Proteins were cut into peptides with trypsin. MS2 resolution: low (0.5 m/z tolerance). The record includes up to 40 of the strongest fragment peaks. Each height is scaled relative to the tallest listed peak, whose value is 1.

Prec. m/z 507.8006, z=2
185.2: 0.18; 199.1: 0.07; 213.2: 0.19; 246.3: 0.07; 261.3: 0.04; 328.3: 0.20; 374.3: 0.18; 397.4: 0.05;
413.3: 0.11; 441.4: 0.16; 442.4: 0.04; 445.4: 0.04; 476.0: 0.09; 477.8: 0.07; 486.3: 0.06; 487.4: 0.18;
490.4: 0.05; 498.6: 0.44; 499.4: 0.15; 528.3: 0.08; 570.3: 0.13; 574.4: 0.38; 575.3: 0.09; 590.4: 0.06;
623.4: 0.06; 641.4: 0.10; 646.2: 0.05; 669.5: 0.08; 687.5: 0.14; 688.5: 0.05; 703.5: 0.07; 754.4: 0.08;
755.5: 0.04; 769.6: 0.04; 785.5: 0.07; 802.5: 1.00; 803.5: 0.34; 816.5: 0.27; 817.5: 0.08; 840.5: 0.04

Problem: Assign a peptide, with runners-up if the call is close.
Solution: VIDLSIQAR, firm, 99%

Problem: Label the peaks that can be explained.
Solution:
mz,ion
185.2,a2
213.2,b2
246.3,y2
328.3,b3
374.3,y3
413.3,a4
441.4,b4
442.4,b4+i
487.4,y4
498.6,precursor-H2O²⁺
528.3,b5
574.4,y5
575.3,y5+i
623.4,b6-H2O
641.4,b6
669.5,y6-H2O
687.5,y6
688.5,y6+i
769.6,b7
785.5,y7-NH3
802.5,y7
803.5,y7+i
840.5,b8

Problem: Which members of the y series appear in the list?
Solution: y2, y3, y4, y5, y6 and y7.

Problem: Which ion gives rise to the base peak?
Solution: At m/z 802.5 the ion is y7, which denotes the last 7 residues (DLSIQAR), charge 1+.